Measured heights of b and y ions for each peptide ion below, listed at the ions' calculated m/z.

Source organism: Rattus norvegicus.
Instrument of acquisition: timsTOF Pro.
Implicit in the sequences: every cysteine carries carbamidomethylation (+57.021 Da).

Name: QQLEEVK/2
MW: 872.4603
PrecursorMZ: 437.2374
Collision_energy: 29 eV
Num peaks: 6
246.181 434 y2
375.224 647 y3
504.266 737 y4
617.350 999 y5
628.294 688 b5
745.409 500 y6

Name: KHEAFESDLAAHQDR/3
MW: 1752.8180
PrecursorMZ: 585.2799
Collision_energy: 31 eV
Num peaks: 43
266.161 139 b2
278.135 97 y4^2
290.146 58 y2
307.158 10 b5^2
313.654 54 y5^2
349.172 165 y6^2
371.680 99 b6^2
395.204 72 b3
405.714 115 y7^2
415.196 76 b7^2
418.204 443 y3
463.228 79 y8^2
466.241 144 b4
472.709 445 b8^2
506.744 253 y9^2
529.251 100 b9^2
555.263 742 y4
564.770 97 b10^2
571.265 49 y10^2
600.288 82 b11^2
613.309 140 b5
626.300 130 y5
644.799 283 y11^2
668.818 83 b12^2
680.318 565 y12^2
697.338 999 y6
732.847 60 b13^2
742.352 51 b6
744.839 498 y13^2
790.360 69 b14^2
810.422 224 y7
813.369 211 y14^2
829.384 106 b7
925.449 131 y8
944.411 403 b8
1012.481 200 y9
1057.495 90 b9
1128.532 45 b10
1141.523 115 y10
1199.569 99 b11
1288.592 96 y11
1359.629 51 y12
1488.671 32 y13

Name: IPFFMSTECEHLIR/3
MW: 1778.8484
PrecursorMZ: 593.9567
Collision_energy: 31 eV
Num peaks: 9
538.346 313 y4
572.774 236 y9^2
638.295 778 y10^2
667.389 412 y5
690.292 709 b11^2
711.829 999 y11^2
785.363 366 y12^2
833.889 488 y13^2
1057.510 366 y8

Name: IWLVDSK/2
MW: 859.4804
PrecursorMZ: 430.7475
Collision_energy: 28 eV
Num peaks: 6
234.145 999 y2
300.171 796 b2
349.172 858 y3
448.240 362 y4
561.324 866 y5
747.404 875 y6

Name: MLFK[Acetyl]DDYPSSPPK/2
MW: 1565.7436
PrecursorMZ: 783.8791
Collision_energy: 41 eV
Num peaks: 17
244.166 565 y2
245.132 158 b2
341.218 985 y3
392.200 296 b3
428.250 641 y4
515.282 620 y5
562.306 593 b4
612.335 999 y6
677.333 331 b5
775.398 310 y7
792.360 393 b6
890.425 593 y8
955.423 227 b7
1005.452 434 y9
1175.558 372 y10
1226.540 255 b10
1322.626 379 y11

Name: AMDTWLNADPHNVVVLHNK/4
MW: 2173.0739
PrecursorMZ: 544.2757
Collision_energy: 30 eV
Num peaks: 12
419.159 178 b4
461.777 999 y8^2
511.299 465 y4
578.833 619 y10^2
605.239 434 b5
610.367 441 y5
671.865 743 y12^2
709.436 403 y6
728.886 596 y13^2
785.428 325 y14^2
808.504 186 y7
1156.659 418 y10

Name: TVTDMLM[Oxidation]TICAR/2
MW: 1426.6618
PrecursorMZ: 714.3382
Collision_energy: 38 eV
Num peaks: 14
302.171 815 b3
406.187 699 y3
417.198 659 b4
519.271 689 y4
548.238 388 b5
620.318 757 y5
661.323 999 b6
767.354 776 y6
880.438 504 y7
909.406 398 b8
1011.478 592 y8
1126.505 592 y9
1182.520 107 b10
1227.553 213 y10

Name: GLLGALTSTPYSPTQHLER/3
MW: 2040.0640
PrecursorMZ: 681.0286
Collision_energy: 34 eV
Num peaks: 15
412.255 885 b5
525.340 476 b6
554.305 609 y4
565.783 799 y9^2
614.309 790 y10^2
664.833 619 y11^2
682.363 999 y5
758.873 714 y13^2
815.415 742 y14^2
850.934 561 y15^2
879.444 904 y16^2
880.464 828 y7
935.987 523 y17^2
967.496 171 y8
1227.612 380 y10

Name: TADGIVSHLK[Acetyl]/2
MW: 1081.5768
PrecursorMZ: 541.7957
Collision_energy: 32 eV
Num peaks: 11
302.207 561 y2
345.140 512 b4
439.266 528 y3
458.225 239 b5
526.298 578 y4
625.367 883 y5
738.451 413 y6
795.472 743 y7
894.468 471 b9
910.499 999 y8
981.536 528 y9

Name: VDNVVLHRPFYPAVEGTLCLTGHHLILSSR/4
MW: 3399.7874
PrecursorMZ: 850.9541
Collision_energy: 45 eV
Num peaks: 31
329.146 650 b3
349.183 374 y3
413.251 853 y7^2
428.214 690 b4
462.267 414 y4
467.267 601 b8^2
510.291 593 y9^2
527.282 398 b5
560.815 894 y10^2
575.351 390 y5
589.327 999 b10^2
670.859 731 b11^2
688.435 439 y6
753.914 699 y13^2
754.904 634 b13^2
777.425 406 b7
825.494 219 y7
832.949 463 y15^2
868.960 715 b15^2
897.470 422 y16^2
897.470 593 b16^2
933.526 89 b8
947.994 333 b17^2
982.523 641 y18^2
1004.536 674 b18^2
1019.574 203 y9
1031.049 390 y19^2
1112.581 81 y20^2
1120.622 715 y10
1234.641 398 y22^2
1393.737 89 y12

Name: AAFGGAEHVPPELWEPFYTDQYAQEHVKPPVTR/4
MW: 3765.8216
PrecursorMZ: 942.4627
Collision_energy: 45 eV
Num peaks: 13
472.288 445 y4
569.341 504 y5
604.273 252 b7
697.436 479 y6
712.886 999 y12^2
731.859 688 b14^2
741.331 596 b8
840.400 269 b9
884.952 554 y15^2
937.453 562 b10
1040.018 571 y17^2
1088.545 562 y18^2
1153.066 781 y19^2